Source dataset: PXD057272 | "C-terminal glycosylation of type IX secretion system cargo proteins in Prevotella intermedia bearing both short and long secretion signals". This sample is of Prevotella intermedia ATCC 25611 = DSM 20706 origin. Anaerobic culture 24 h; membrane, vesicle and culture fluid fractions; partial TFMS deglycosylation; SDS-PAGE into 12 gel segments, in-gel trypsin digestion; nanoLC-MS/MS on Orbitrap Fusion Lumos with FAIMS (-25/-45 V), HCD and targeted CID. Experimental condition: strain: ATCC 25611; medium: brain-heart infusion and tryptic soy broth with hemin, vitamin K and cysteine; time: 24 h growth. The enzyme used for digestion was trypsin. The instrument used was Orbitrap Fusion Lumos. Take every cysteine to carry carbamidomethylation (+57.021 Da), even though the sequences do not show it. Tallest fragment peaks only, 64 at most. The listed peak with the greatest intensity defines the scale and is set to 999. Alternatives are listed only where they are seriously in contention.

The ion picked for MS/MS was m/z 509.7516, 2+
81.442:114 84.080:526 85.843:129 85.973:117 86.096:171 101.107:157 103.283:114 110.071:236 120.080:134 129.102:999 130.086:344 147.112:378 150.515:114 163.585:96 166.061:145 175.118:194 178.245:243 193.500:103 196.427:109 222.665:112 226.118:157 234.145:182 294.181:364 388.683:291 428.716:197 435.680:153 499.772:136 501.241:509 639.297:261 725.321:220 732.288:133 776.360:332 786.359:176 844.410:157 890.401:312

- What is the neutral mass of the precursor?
  Evaluating 2 × (m/z − 1.00728) gives 1017.489 Da.

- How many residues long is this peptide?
  Residues: 8.

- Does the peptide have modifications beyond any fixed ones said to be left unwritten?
  No, nothing to report.

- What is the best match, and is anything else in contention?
    KNHSEEFK	confident

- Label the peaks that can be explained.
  {"147.112": "y1", "294.181": "y2", "639.297": "y5", "776.360": "y6", "388.683": "y6++", "890.401": "y7", "725.321": "b6", "129.102": "y1-H2O", "130.086": "y1-NH3", "226.118": "b2-NH3", "101.107": "a1", "501.241": "parent-NH3++", "84.080": "imm(K-NH3)", "110.071": "imm(H)", "120.080": "imm(F)"}

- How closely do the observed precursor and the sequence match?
  m/z calculated: 509.7513. Resulting error: +0.7 ppm.

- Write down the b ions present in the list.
  b6.

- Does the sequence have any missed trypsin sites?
  Yes, 1; the enzyme did not cut after K1.

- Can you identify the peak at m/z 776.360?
  m/z: 776.360 | Ion: y6 | Description: the last 6 residues (HSEEFK), charge 1+